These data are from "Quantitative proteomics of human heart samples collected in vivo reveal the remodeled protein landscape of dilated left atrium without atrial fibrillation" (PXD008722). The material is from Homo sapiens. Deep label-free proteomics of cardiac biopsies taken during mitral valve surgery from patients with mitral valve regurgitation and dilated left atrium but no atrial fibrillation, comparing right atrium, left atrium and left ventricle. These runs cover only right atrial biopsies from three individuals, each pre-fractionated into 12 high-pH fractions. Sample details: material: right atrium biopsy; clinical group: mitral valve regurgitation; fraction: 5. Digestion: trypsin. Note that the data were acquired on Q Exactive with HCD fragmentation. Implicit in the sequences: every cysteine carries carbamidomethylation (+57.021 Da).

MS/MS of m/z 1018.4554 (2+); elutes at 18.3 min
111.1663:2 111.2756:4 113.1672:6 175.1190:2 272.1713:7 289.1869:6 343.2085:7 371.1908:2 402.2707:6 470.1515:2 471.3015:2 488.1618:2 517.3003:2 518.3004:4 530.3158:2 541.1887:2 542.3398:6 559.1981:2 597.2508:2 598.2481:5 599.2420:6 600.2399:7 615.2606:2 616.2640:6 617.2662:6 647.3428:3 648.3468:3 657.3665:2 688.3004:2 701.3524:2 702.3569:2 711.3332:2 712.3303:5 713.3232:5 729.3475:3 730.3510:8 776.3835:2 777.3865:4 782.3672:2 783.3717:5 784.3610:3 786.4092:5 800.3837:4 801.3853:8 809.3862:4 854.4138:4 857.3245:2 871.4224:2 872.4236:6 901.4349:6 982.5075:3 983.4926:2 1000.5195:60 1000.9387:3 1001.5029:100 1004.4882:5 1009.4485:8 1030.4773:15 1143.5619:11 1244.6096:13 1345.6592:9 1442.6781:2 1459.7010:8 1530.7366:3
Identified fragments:
1030.4773	y9
1244.6096	y11
1143.5619	y10
1345.6592	y12
1009.4485	precursor-18^2+
1459.7010	y13
730.3510	y13^2+
343.2085	y3
272.1713	y2
542.3398	y5
901.4349	y8
786.4092	y7
809.3862	y15^2+
800.3837	y15-18^2+
1530.7366	y14
1442.6781	y13-17
488.1618	b5-18
657.3665	y6
471.3015	y4
175.1190	y1
559.1981	b6-18
Assignment: ESSDSANTTIEDEDAKAPR
Probability: 99%
PTMs: none; Chemical formula: C80H130N24O38; Share of listed intensity explained: 29%; Bonds covered: 15 of 18; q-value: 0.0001; Source protein: Calcium/calmodulin-dependent protein kinase type II subunit beta (CAMK2B, Q13554); Residues: 393-411; Taxon: Homo sapiens